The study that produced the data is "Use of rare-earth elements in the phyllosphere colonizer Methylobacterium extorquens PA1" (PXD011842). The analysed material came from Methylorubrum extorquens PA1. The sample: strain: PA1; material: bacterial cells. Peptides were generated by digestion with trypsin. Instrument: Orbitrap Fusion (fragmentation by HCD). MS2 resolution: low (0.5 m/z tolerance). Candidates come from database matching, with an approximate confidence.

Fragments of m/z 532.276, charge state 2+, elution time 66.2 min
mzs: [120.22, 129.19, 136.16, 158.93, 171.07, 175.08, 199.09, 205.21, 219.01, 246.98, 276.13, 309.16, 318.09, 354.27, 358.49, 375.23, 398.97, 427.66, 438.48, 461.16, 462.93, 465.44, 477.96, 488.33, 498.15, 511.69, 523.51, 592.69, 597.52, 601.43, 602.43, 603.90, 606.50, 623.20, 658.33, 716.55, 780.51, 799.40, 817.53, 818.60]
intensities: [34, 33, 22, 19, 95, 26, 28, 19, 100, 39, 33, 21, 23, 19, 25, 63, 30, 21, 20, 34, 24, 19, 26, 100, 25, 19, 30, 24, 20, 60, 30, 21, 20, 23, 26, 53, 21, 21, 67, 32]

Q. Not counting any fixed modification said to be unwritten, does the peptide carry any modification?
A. No, none to report.

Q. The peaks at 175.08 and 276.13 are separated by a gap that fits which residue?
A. A residue mass of 101.05, that of threonine (T), matches the observed gap of 101.05.

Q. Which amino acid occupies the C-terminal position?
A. The residue is arginine (R).

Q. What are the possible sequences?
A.
  DMTDLIVTR, near certain

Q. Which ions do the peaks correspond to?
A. 175.08 = y_1; 276.13 = y_2; 375.23 = y_3; 488.33 = y_4; 601.43 = y_5; 716.55 = y_6; 817.53 = y_7; 246.98 = b_2; 219.01 = a_2; 523.51 = precursor-H2O²⁺; 602.43 = y_5 iso1; 818.60 = y_7 iso1

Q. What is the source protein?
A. Methyl-accepting chemotaxis protein (KEC54_15885, A0A2N9AQD0), residues 57 to 65.

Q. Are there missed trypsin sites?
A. None were missed.

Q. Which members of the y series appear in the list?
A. y1, y2, y3, y4, y5, y6 and y7.

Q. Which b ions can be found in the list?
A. b2.